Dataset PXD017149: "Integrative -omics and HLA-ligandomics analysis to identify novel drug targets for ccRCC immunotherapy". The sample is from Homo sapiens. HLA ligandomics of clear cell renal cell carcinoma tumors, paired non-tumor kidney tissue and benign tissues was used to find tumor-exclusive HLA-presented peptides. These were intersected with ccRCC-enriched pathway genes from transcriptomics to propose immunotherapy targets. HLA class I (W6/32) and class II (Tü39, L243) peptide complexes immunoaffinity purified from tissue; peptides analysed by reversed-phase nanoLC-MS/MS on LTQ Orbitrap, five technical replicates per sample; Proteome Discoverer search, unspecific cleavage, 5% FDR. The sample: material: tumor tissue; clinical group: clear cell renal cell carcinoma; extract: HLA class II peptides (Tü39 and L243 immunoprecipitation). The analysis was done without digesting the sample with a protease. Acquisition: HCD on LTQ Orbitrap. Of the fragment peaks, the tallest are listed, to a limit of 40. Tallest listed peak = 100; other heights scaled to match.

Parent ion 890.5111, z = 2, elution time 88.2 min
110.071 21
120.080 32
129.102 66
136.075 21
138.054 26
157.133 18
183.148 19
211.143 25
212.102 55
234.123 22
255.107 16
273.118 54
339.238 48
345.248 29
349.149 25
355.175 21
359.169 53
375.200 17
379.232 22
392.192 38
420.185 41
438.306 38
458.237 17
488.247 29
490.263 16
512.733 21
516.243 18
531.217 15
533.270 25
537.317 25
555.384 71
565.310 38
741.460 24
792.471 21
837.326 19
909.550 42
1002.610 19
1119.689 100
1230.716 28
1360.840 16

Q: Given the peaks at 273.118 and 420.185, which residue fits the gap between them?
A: Difference 147.067, in line with phenylalanine (F) (residue mass 147.068).

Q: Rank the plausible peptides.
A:
#1 ASNFLQPLPAWPIKVV - 99%

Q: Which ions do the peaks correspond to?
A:
| m/z | ion |
|---|---|
| 345.248 | y3 |
| 555.384 | y5 |
| 741.460 | y6 |
| 909.550 | y8 |
| 1119.689 | y10 |
| 1360.840 | y12 |
| 273.118 | b3 |
| 420.185 | b4 |
| 533.270 | b5 |
| 1230.716 | y11-17 |
| 255.107 | b3-18 |
| 516.243 | b5-17 |
| 392.192 | a4 |
| 339.238 | internal-PIK |
| 349.149 | internal-SNF |
| 355.175 | internal-PAW |
| 375.200 | internal-NFL |
| 379.232 | internal-PLPA |
| 438.306 | internal-PIKV |
| 565.310 | internal-PLPAW |
| 120.080 | F immonium |

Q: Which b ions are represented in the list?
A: b3, b4 and b5.